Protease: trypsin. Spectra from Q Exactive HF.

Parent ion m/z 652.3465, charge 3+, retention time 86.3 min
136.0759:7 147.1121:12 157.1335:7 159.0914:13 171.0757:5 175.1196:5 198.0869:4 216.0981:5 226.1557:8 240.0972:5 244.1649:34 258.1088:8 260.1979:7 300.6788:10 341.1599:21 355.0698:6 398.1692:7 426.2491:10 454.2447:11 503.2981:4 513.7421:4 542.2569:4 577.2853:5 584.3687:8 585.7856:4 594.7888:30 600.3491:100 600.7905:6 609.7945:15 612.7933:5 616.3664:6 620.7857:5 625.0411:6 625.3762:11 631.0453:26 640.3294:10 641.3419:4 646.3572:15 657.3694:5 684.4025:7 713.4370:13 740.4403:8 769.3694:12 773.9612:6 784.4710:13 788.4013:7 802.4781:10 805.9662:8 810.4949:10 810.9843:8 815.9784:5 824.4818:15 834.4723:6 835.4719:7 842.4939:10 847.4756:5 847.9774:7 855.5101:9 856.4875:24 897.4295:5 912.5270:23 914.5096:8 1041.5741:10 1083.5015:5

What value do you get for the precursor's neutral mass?
First m/z − 1.00728, then × 3: 1954.018 Da.

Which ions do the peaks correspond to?
147.1121 = y1, 260.1979 = y2, 503.2981 = y4, 600.3491 = y5, 300.6788 = y5²⁺, 713.4370 = y6, 784.4710 = y7, 855.5101 = y8, 912.5270 = y9, 1041.5741 = y10, 216.0981 = b2, 198.0869 = b2-H2O, 398.1692 = b4-H2O, 640.3294 = b6-NH3, 769.3694 = b7-NH3, 897.4295 = b8-NH3, 513.7421 = b9-NH3²⁺, 1083.5015 = b10-NH3, 542.2569 = b10-NH3²⁺, 577.2853 = b11-H2O²⁺, 612.7933 = b12-H2O²⁺, 240.0972 = int(EQ-H2O), 258.1088 = int(EQ), 341.1599 = int(PGW), 454.2447 = int(IPGW), 159.0914 = immonium W

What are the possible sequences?
QSAEKLEQEGAAIPGWIK [very high]

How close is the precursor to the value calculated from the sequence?
The m/z should be 652.3459 in theory, so the error is +0.9 ppm.